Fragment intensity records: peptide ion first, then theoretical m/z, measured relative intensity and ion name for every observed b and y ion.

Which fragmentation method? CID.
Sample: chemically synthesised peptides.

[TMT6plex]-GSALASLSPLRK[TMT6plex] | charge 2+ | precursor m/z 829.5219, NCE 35
287.192[7] (b1)
374.224[17] (b2)
376.276[100] (y1)
445.261[47] (b3)
471.819[17] (y6^2)
515.335[7] (y7^2)
532.377[13] (y2)
550.853[3] (y8^2)
558.345[57] (b4)
607.395[7] (y9^2)
629.382[63] (b5)
641.888[37] (b11^2)
642.914[20] (y10^2)
645.461[10] (y3)
686.430[10] (y11^2)
716.414[57] (b6)
742.514[83] (y4)
916.530[37] (b8)
942.630[37] (y6)
1013.583[10] (b9)
1029.662[43] (y7)
1100.699[67] (y8)
1126.667[10] (b10)
1213.783[17] (y9)
1282.768[67] (b11)
1284.820[40] (y10)
1371.852[3] (y11)

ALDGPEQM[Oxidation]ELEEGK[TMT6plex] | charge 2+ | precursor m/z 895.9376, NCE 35
376.276[19] (y1)
433.297[40] (y2)
562.340[44] (y3)
583.272[4] (b6)
604.805[8] (y8^2)
691.382[48] (y4)
711.331[13] (b7)
717.853[67] (y10^2)
746.364[100] (y11^2)
803.877[50] (y12^2)
804.466[58] (y5)
858.366[13] (b8)
860.419[25] (y13^2)
933.509[23] (y6)
987.409[10] (b9)
1080.544[31] (y7)
1100.493[19] (b10)
1208.603[13] (y8)
1229.535[15] (b11)
1337.646[2] (y9)
1358.578[21] (b12)
1415.599[10] (b13)
1434.698[4] (y10)
1491.720[2] (y11)

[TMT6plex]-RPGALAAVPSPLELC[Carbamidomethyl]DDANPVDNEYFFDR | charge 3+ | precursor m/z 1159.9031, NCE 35
386.271[3] (b1)
398.256[1] (b6^2)
433.774[4] (b7^2)
437.214[6] (y3)
483.324[11] (b2)
531.835[2] (b9^2)
540.346[1] (b3)
575.351[5] (b10^2)
584.283[10] (y4)
611.383[2] (b4)
623.877[2] (b11^2)
651.293[7] (y10^2)
680.419[5] (b12^2)
708.315[2] (y11^2)
724.467[3] (b5)
744.940[29] (b13^2)
747.346[15] (y5)
795.504[6] (b6)
801.347[11] (y13^2)
858.860[3] (y14^2)
866.541[12] (b7)
876.389[9] (y6)
881.498[10] (b15^2)
939.011[46] (b16^2)
965.609[57] (b8)
990.432[40] (y7)
996.525[81] (b17^2)
1032.043[26] (b18^2)
1059.939[1] (y17^2)
1062.662[2] (b9)
1089.065[99] (b19^2)
1105.458[35] (y8)
1137.591[4] (b20^2)
1149.694[8] (b10)
1165.008[2] (y19^2)
1187.125[17] (b21^2)
1204.527[5] (y9)
1208.524[1] (y20^2)
1244.639[75] (b22^2)
1246.747[1] (b11)
1257.050[36] (y21^2)
1301.580[100] (y10)
1306.584[8] (y22^2)
1342.103[3] (y23^2)
1359.831[5] (b12)
1366.182[26] (b24^2)
1415.623[21] (y11)
1434.163[4] (y25^2)
1447.713[24] (b25^2)
1469.682[3] (y26^2)
1486.660[33] (y12)
1488.874[12] (b13)
1521.247[23] (b26^2)
1546.719[9] (y28^2)
1594.782[9] (b27^2)
1601.687[33] (y13)
1652.295[33] (b28^2)
1716.714[10] (y14)
1761.988[2] (b15)
1876.744[12] (y15)
1989.828[7] (y16)
1992.042[3] (b17)